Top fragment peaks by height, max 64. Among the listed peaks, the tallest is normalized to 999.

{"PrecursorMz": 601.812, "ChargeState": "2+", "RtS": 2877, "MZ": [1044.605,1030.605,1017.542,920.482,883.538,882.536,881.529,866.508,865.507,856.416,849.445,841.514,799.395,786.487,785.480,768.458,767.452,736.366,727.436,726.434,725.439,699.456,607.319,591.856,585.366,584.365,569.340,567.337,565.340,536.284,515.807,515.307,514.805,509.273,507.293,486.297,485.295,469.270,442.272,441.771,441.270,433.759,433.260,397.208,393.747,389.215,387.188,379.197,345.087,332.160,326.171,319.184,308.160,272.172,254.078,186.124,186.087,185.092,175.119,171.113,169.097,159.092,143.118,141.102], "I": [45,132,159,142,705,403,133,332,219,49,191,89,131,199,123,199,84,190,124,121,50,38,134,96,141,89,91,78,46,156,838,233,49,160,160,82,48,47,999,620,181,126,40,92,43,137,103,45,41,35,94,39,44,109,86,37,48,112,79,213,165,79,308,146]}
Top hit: ANPALEAFGNAK
P(correct): 0.90
Modifications: none
Intensity explained: 13%
Residues the ladder does not order: A1-N2, G9-K12
Peaks accounted for:
m/z 186.087: b2
m/z 389.215: y4
m/z 509.273: y10^2
m/z 536.284: y5
m/z 607.319: y6
m/z 736.366: y7
m/z 849.445: y8
m/z 920.482: y9
m/z 1017.542: y10

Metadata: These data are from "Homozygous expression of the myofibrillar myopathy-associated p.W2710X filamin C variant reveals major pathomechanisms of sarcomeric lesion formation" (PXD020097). The sample material stems from Mus musculus. Sample conditions: material: soleus muscle fiber sarcoplasm, laser-microdissected; extract: tryptic digest. Digest: trypsin. For these measurements the instrument was Q Exactive.